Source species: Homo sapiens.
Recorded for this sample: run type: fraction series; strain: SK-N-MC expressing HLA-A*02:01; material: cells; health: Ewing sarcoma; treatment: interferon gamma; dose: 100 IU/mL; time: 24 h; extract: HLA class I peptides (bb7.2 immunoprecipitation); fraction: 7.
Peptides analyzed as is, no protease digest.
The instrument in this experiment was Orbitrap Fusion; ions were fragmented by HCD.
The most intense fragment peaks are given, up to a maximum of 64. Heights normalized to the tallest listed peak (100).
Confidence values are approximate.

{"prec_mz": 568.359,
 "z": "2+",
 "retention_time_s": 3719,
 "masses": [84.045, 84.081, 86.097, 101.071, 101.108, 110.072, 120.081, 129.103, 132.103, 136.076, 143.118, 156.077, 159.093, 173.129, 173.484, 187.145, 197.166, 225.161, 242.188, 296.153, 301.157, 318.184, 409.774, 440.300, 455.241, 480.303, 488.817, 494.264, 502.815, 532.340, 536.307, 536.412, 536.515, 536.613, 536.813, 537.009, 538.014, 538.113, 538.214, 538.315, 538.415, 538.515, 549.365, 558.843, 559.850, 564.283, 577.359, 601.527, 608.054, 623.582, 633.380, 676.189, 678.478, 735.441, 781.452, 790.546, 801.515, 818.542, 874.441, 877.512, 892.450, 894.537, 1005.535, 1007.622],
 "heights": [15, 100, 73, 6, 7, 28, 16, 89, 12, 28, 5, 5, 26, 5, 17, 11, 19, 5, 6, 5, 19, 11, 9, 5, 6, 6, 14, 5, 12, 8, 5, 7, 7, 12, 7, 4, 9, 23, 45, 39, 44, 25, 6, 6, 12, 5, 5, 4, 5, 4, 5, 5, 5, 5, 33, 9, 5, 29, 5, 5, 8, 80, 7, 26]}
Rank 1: KIIGRLHWI (0.99)
Modifications: none
Monoisotopic mass: 1134.7026 Da
Matched intensity: 47%
Bond coverage: 6 of 8
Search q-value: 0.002
Source protein: Geranylgeranyl transferase type-2 subunit beta (RABGGTB, P53611)
Position in protein: 250-258
Organism: Homo sapiens
Precursor neutral mass: 1134.703 Da
Order not shown by the fragments: G4-L6
Peak annotations: 84.081 imm. K-NH3; 86.097 imm. L/I; 101.108 a1; 110.072 imm. H; 132.103 y1; 159.093 imm. W; 225.161 b2-NH3; 242.188 b2; 318.184 y2; 409.774 b7²⁺; 440.300 internal IIGR; 455.241 y3; 502.815 b8²⁺; 559.850 prec-NH3²⁺; 781.452 y6; 790.546 a7; 801.515 b7-NH3; 818.542 b7; 877.512 y7-NH3; 894.537 y7; 1007.622 y8